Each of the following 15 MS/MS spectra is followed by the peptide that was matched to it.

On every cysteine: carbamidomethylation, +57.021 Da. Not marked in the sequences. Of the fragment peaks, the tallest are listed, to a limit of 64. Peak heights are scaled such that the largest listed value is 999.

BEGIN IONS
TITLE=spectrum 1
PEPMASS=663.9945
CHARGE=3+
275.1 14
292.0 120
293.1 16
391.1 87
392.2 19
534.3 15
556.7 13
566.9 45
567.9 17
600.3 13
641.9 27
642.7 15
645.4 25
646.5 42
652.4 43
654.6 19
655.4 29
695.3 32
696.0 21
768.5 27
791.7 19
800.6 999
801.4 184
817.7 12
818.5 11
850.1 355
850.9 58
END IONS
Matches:
1. YQVPLPDSM[+15.9949]KLESSHSR, 90%
Theoretical neutral mass: 1988.9626 Da
Ions assigned: 695.3 = y12++ | 800.6 = y14++ | 850.1 = y15++ | 292.0 = b2 | 391.1 = b3 | 392.2 = b3 iso1

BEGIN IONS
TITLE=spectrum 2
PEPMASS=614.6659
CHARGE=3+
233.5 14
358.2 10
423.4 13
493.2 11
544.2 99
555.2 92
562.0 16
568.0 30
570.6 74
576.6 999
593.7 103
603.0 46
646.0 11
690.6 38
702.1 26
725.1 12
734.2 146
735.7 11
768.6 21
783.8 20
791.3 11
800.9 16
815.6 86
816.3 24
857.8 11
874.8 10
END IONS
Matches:
1. DPYSGKLISLFQAM[+15.9949]KK, 90%
Theoretical neutral mass: 1840.9757 Da
Ions assigned: 768.6 = y6 | 690.6 = y12++ | 734.2 = y13++ | 815.6 = y14++ | 544.2 = y14+++ | 576.6 = y15+++ | 702.1 = b13-H2O++

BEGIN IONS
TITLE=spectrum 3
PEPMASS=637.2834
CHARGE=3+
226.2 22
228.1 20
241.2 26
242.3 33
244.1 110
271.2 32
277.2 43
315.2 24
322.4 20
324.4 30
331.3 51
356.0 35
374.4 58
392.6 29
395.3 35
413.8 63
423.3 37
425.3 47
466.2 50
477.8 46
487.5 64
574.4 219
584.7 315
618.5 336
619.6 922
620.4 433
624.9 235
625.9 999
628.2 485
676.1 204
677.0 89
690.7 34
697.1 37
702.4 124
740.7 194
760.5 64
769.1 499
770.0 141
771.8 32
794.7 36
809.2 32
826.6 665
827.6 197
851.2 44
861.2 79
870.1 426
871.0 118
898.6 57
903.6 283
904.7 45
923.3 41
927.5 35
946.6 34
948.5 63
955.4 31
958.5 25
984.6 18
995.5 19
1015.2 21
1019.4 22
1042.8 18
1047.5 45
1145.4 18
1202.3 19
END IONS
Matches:
1. NGSDGEEM[+15.9949]TFSSLHQVR, 90%
Theoretical neutral mass: 1908.8272 Da
Ions assigned: 413.8 = y7++ | 487.5 = y8++ | 676.1 = y11++ | 740.7 = y12++ | 769.1 = y13++ | 870.1 = y15++ | 898.6 = y16++ | 574.4 = y15-H2O+++ | 356.0 = b4-H2O | 826.6 = y14++ or y7

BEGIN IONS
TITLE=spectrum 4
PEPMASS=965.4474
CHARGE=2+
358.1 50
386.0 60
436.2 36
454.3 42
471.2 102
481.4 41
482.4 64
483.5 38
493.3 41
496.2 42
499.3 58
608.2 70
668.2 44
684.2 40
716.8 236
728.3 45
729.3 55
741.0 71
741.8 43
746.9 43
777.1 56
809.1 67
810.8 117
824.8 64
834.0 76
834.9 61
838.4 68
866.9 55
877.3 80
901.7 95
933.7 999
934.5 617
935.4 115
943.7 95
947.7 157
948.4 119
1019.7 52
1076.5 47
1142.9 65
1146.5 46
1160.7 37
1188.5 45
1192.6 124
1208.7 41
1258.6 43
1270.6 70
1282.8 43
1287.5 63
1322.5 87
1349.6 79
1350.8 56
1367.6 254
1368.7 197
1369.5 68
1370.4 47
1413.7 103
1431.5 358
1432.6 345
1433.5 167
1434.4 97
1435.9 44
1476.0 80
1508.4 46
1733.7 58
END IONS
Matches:
1. AQDALPFFM[+15.9949]M[+15.9949]HLGYEK, 90%
Theoretical neutral mass: 1928.8801 Da
Ions assigned: 496.2 = y4 | 1431.5 = y11 | 386.0 = b4 | 499.3 = b5 | 728.3 = y6-H2O | 729.3 = y6-NH3 | 1413.7 = y11-H2O | 481.4 = b5-H2O | 482.4 = b5-NH3 | 358.1 = a4 | 471.2 = a5 | 1432.6 = y11 iso1

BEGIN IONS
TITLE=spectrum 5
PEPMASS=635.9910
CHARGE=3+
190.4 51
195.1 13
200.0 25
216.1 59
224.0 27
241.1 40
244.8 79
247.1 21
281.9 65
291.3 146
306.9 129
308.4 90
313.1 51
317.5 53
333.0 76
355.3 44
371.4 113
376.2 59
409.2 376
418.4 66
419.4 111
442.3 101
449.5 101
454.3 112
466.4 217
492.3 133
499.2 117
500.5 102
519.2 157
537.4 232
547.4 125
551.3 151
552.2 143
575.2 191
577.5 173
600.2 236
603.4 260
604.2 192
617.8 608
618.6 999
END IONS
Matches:
1. KELELSQMNSKVENEK, 98%
Theoretical neutral mass: 1904.9513 Da
Ions assigned: 519.2 = y4 | 618.6 = y5 | 371.4 = b3 | 500.5 = b4 | 537.4 = b9++

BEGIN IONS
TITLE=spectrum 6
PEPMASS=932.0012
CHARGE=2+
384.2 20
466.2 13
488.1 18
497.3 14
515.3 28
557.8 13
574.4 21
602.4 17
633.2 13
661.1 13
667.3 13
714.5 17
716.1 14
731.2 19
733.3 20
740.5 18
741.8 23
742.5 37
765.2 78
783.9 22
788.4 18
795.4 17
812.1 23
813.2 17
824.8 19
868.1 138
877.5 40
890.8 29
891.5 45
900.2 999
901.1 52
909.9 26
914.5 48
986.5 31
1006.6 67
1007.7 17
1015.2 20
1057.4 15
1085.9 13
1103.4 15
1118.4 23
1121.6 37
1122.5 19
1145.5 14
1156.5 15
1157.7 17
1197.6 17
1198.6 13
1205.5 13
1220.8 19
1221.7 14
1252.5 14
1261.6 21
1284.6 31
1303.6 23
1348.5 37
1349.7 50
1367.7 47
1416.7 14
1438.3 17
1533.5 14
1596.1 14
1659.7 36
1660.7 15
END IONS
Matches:
1. GIVILM[+15.9949]VDEKM[+15.9949]SPTIGK, 99%
Theoretical neutral mass: 1861.9893 Da
Ions assigned: 515.3 = y5 | 877.5 = y8 | 1006.6 = y9 | 1121.6 = y10 | 1367.7 = y12 | 742.5 = b7 | 986.5 = b9 | 1261.6 = b11 | 1349.7 = y12-H2O | 1007.7 = y9 iso1 | 1122.5 = y10 iso1

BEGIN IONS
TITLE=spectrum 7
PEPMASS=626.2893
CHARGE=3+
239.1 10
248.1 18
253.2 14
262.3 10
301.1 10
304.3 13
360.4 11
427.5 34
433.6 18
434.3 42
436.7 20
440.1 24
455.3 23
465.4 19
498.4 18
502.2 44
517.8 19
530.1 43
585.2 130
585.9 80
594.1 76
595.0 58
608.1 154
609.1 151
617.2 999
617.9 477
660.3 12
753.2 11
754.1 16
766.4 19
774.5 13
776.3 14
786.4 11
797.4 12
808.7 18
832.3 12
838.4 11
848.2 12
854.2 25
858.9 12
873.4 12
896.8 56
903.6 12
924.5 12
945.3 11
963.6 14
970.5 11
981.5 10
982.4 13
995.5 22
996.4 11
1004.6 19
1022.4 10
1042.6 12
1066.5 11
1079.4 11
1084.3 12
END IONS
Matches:
1. [-17.0265]-QGYYLQMHPDGALDGTK, 90%
Theoretical neutral mass: 1875.8461 Da
Ions assigned: 608.1 = b5 | 434.3 = b7++

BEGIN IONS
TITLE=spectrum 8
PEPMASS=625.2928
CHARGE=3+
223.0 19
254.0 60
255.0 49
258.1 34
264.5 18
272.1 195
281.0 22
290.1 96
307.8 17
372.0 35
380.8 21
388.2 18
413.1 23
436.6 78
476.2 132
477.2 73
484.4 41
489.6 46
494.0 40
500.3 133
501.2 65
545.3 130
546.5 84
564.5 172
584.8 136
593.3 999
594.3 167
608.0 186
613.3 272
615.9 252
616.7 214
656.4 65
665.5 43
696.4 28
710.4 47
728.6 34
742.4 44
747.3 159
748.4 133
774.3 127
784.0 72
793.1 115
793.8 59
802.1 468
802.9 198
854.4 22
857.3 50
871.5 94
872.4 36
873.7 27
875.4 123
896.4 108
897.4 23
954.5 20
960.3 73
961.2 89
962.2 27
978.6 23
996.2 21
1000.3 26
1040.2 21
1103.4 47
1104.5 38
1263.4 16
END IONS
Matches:
1. RKGAAEEEQQDSGSEPR, 98%
Theoretical neutral mass: 1872.8562 Da
Ions assigned: 272.1 = y2 | 545.3 = y5 | 747.3 = y7 | 875.4 = y8 | 484.4 = b5 | 613.3 = b6 | 742.4 = b7 | 871.5 = b8 | 500.3 = b9++ | 564.5 = b10++ | 665.5 = b12++ | 802.1 = b15++ | 854.4 = b8-NH3 | 656.4 = b12-H2O++ | 793.1 = b15-H2O++ | 872.4 = b8 iso1

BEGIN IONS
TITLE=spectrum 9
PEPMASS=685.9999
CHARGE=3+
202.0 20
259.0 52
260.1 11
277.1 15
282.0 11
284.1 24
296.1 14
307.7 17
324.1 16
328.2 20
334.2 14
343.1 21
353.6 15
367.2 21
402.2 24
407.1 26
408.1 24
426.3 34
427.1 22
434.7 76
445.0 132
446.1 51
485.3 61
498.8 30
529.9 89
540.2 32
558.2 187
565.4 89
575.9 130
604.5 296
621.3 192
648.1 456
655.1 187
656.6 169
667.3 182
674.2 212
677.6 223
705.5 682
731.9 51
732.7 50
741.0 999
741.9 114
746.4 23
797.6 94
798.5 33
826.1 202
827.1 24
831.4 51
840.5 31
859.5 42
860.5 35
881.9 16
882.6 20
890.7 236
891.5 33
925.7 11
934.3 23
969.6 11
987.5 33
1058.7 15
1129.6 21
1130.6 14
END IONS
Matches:
1. EM[+15.9949]EGLADSGPGGAGRPAAVAAR, 99%
Theoretical neutral mass: 2054.9804 Da
Ions assigned: 558.2 = y6 | 655.1 = y7 | 328.2 = y7++ | 434.7 = y9++ | 498.8 = y11++ | 604.5 = y14++ | 648.1 = y15++ | 705.5 = y16++ | 741.0 = y17++ | 797.6 = y18++ | 826.1 = y19++ | 890.7 = y20++ | 540.2 = y6-H2O | 259.0 = b2-H2O | 445.0 = b4-H2O | 575.9 = y13++ or b5 | 446.1 = b4-H2O iso1

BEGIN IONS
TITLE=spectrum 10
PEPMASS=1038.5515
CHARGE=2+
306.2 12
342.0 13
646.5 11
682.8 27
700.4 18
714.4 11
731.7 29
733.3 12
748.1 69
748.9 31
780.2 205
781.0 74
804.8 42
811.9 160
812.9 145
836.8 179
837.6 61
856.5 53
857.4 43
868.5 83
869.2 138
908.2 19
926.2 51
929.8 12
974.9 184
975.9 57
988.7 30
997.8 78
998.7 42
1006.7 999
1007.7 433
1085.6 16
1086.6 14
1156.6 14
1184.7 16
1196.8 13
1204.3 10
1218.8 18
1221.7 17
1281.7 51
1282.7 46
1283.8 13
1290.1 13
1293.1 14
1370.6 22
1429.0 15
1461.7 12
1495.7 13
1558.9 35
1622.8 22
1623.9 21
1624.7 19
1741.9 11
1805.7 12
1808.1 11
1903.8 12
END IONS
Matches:
1. GPADLPPM[+15.9949]PVTKPLQM[+15.9949]VPR, 90%
Theoretical neutral mass: 2075.0908 Da
Ions assigned: 856.5 = y7 | 1281.7 = y11 | 1622.8 = y14 | 811.9 = y14++ | 868.5 = y15++ | 926.2 = y16++ | 1558.9 = b15 | 780.2 = b15++ | 1282.7 = y11 iso1 | 1623.9 = y14 iso1

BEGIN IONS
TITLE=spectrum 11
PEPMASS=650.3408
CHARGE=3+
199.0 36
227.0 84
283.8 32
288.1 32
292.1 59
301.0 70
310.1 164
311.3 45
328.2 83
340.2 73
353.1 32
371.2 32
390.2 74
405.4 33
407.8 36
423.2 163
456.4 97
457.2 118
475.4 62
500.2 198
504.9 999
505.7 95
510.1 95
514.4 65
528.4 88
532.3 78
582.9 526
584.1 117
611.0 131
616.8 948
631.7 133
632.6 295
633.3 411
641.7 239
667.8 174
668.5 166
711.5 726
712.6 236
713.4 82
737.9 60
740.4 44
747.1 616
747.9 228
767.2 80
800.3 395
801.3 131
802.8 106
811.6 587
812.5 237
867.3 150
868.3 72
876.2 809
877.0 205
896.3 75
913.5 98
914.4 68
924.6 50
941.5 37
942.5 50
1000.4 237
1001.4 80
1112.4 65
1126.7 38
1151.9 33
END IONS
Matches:
1. TPEEASGLGVPPRPPTSTR, 99%
Theoretical neutral mass: 1948.0014 Da
Ions assigned: 407.8 = y7++ | 456.4 = y8++ | 504.9 = y9++ | 582.9 = y11++ | 667.8 = y13++ | 711.5 = y14++ | 747.1 = y15++ | 811.6 = y16++ | 876.2 = y17++ | 924.6 = y18++ | 616.8 = y18+++ | 199.0 = b2 | 328.2 = b3 | 457.2 = b4 | 528.4 = b5 | 941.5 = b10 | 737.9 = y15-H2O++ | 310.1 = b3-H2O | 767.2 = b8-H2O | 500.2 = a5

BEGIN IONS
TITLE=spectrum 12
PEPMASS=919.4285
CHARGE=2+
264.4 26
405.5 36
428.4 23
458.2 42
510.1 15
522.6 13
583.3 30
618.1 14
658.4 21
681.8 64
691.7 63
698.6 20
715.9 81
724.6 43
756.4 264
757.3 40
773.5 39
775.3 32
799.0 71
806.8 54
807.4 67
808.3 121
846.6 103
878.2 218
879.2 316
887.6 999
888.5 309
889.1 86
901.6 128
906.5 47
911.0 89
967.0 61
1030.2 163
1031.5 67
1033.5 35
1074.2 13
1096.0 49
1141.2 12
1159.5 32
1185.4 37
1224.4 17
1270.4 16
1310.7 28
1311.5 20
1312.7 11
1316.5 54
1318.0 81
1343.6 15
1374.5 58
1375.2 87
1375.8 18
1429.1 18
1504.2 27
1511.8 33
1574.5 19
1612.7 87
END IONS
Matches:
1. KPTHSQEPQGPEAM[+15.9949]ER, 90%
Theoretical neutral mass: 1836.8425 Da
Ions assigned: 1030.2 = y9 | 1374.5 = y12 | 756.4 = y13++ | 1612.7 = y14 | 806.8 = y14++ | 808.3 = b7 | 1033.5 = b9 | 1316.5 = b12 | 458.2 = y8-H2O++

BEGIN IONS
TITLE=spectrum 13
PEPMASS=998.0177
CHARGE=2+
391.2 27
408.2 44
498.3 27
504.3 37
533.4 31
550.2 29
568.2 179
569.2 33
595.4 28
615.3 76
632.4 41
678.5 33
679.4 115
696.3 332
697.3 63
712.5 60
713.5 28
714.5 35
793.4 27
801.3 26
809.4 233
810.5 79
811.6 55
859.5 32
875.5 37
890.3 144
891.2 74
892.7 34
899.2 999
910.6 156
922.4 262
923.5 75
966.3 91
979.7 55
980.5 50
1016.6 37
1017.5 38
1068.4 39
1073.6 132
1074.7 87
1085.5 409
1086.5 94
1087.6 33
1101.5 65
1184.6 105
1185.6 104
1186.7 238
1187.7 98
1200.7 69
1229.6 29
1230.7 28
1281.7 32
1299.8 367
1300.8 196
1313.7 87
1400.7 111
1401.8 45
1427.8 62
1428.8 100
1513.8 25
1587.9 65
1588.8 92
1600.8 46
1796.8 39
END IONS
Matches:
1. VVPVSLSEVYLLQCNM[+15.9949]K, 99%
Theoretical neutral mass: 1994.0217 Da
Ions assigned: 408.2 = y3 | 568.2 = y4 | 696.3 = y5 | 809.4 = y6 | 922.4 = y7 | 1085.5 = y8 | 1184.6 = y9 | 1313.7 = y10 | 1400.7 = y11 | 1513.8 = y12 | 1600.8 = y13 | 1796.8 = y15 | 899.2 = y15++ | 595.4 = b6 | 910.6 = b9 | 1073.6 = b10 | 1186.7 = b11 | 1299.8 = b12 | 1427.8 = b13 | 1587.9 = b14 | 391.2 = y3-NH3 | 550.2 = y4-H2O | 679.4 = y5-NH3 | 1068.4 = y8-NH3 | 793.4 = b8-H2O | 1281.7 = b12-H2O | 569.2 = y4 iso1 | 697.3 = y5 iso1 | 810.5 = y6 iso1 | 923.5 = y7 iso1 | 1074.7 = b10 iso1 | 1086.5 = y8 iso1 | 1187.7 = b11 iso1 | 1300.8 = b12 iso1 | 1401.8 = y11 iso1

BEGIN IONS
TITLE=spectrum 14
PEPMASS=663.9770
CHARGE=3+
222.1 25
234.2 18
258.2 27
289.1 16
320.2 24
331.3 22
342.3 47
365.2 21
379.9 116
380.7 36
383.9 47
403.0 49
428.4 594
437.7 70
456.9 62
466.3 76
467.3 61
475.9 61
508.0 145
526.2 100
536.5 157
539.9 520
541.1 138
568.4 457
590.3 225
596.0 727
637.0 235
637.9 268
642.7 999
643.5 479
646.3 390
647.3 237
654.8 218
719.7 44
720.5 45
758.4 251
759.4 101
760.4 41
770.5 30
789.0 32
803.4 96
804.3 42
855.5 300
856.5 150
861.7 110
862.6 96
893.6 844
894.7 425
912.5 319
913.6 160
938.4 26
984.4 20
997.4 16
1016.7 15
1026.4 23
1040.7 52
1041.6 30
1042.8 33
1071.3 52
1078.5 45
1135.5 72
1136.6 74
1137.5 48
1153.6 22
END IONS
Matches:
1. GM[+15.9949]PNHIHM[+15.9949]GAGPPPQFNR, 99%
Theoretical neutral mass: 1988.9098 Da
Ions assigned: 289.1 = y2 | 758.4 = y6 | 379.9 = y6++ | 855.5 = y7 | 428.4 = y7++ | 912.5 = y8 | 456.9 = y8++ | 1040.7 = y10 | 719.7 = y13++ | 893.6 = y16++ | 596.0 = y16+++ | 803.4 = b7 | 475.9 = b8++ | 1078.5 = b10 | 539.9 = b10++ | 1135.5 = b11 | 568.4 = b11++ | 759.4 = y6 iso1 | 804.3 = b7 iso1 | 856.5 = y7 iso1 | 913.6 = y8 iso1 | 1041.6 = y10 iso1

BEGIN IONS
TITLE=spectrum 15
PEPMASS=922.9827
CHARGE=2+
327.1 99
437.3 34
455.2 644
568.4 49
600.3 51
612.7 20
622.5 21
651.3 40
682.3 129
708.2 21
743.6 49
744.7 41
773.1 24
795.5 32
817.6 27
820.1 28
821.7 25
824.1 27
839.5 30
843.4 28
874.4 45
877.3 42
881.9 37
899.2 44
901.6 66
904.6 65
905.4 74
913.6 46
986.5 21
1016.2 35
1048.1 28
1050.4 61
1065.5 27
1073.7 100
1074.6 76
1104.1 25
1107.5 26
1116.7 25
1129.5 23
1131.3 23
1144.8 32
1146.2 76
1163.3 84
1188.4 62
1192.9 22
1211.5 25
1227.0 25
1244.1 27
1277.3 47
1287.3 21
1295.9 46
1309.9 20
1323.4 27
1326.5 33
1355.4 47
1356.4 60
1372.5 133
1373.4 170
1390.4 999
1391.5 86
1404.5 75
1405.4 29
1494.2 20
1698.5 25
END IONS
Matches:
1. FNVETM[+15.9949]AQLLNIPPNK, 90%
Theoretical neutral mass: 1843.9502 Da
Ions assigned: 455.2 = y4 | 682.3 = y6 | 1107.5 = y10 | 1050.4 = b9 | 1163.3 = b10 | 1277.3 = b11 | 1390.4 = b12 | 1372.5 = b12-H2O | 1373.4 = b12-NH3 | 1391.5 = b12 iso1

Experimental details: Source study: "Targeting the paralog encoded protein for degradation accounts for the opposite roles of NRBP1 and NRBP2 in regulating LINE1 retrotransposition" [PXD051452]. The sample derives from Homo sapiens. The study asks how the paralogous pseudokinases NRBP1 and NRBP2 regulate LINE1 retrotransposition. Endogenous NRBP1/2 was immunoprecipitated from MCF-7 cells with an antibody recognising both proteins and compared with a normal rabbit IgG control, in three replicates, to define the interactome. Enzyme used for proteolysis: trypsin. MS2 resolution: low (0.5 m/z tolerance).